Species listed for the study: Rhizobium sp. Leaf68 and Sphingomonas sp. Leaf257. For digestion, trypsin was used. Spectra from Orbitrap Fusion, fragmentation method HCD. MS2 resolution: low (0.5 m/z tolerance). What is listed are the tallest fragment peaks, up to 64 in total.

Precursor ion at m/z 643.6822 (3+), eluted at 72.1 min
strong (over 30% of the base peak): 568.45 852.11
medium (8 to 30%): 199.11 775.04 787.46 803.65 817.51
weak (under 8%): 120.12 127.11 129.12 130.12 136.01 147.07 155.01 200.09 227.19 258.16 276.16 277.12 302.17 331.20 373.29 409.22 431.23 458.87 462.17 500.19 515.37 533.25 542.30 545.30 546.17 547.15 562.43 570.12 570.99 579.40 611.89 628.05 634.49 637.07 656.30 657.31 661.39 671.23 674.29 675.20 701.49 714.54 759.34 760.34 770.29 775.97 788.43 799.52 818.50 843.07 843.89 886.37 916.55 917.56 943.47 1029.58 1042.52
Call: LIPGFEDQLVGVKAGEEK (secure, 99%)
Modifications: none; Formula: C87H141N21O28; Intensity explained: 72%; Backbone bonds with an ion: 13 of 17; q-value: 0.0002; Protein match: Trigger factor (tig, A0ABU5LRN5); Observed mass: 1928.025 Da
Annotated peaks:
immonium F: 120.12
y1-H2O: 129.12
y1: 147.07
a2: 199.11
b2: 227.19
y2-H2O: 258.16
y2: 276.16
y8^2+: 409.22
y9^2+: 458.87
y4: 462.17
y5: 533.25
y16^3+: 568.45
y11^2+: 579.40
y6: 661.39
y13^2+: 701.49
y14^2+: 775.04
y8-H2O: 799.52
y15^2+: 803.65
y8: 817.51
y16^2+: 852.11
y9: 916.55
y9 isotope: 917.56
y10: 1029.58